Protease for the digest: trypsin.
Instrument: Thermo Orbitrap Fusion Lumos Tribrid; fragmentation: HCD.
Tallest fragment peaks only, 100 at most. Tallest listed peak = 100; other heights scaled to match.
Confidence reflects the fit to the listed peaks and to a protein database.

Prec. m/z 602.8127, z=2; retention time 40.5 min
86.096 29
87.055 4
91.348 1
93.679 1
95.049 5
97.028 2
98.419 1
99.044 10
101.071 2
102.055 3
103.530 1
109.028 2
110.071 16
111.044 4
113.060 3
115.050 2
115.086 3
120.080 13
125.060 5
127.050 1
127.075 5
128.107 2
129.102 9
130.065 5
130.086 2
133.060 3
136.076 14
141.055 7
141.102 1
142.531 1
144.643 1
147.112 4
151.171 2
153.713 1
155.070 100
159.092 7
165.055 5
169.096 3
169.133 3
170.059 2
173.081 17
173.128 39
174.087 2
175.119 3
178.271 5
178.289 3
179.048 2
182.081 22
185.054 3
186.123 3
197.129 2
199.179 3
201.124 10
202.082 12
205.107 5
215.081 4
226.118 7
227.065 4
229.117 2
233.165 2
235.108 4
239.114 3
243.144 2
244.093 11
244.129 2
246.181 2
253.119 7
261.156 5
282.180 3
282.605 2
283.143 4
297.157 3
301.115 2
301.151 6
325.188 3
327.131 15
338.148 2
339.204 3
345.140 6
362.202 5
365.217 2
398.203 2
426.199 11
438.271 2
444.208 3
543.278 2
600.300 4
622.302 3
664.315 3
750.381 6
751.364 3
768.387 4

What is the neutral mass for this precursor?
Take the m/z, subtract 1.00728, multiply what remains by 2, and you get 1203.611 Da.

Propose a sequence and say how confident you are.
* DQTVVGPALAAY | almost certain, 99%

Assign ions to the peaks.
[(182.081, "y1+"), (253.119, "y2+"), (244.093, "b2+"), (345.140, "b3+"), (444.208, "b4+"), (543.278, "b5+"), (600.300, "b6+"), (768.387, "b8+"), (235.108, "y2-H2O+"), (227.065, "b2-NH3+"), (327.131, "b3-H2O+"), (426.199, "b4-H2O+"), (750.381, "b8-H2O+"), (751.364, "b8-NH3+"), (226.118, "internal-GPA"), (282.180, "internal-PAL"), (325.188, "internal-VGPA"), (339.204, "internal-GPAL"), (86.096, "imm(L/I)"), (101.071, "imm(Q)"), (136.076, "imm(Y)")]

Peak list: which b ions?
b2, b3, b4, b5, b6 and b8.

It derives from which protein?
CCN family member 2 (CCN2, P29279), residues 171 to 182.

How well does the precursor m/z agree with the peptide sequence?
Referenced to the computed m/z of 602.8141, the error is -2.2 ppm.